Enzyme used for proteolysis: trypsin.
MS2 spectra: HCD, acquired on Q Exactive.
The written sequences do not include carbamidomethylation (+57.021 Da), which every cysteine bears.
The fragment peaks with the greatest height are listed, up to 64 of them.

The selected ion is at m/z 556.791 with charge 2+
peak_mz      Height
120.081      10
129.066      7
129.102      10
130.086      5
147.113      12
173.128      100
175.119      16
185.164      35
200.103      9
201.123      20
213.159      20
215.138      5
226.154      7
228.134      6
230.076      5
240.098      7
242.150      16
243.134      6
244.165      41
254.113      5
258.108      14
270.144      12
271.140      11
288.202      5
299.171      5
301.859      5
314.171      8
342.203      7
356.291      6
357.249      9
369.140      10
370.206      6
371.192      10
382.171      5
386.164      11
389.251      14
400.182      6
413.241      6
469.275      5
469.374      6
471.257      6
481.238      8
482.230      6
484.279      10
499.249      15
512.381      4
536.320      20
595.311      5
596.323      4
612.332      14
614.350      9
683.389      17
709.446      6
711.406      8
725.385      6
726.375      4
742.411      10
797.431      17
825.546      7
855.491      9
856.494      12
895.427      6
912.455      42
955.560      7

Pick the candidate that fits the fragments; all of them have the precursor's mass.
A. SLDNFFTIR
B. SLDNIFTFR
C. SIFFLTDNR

Option A. The b and y ion matches total 9 for A, 6 for B and 3 for C.

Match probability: 0.99
Peak annotations: 175.12 y1, 288.20 y2, 389.25 y3, 536.32 y4, 683.39 y5, 342.20 y5 2+, 797.43 y6, 912.46 y7, 201.12 b2, 895.43 y7-NH3, 173.13 a2, 120.08 immonium F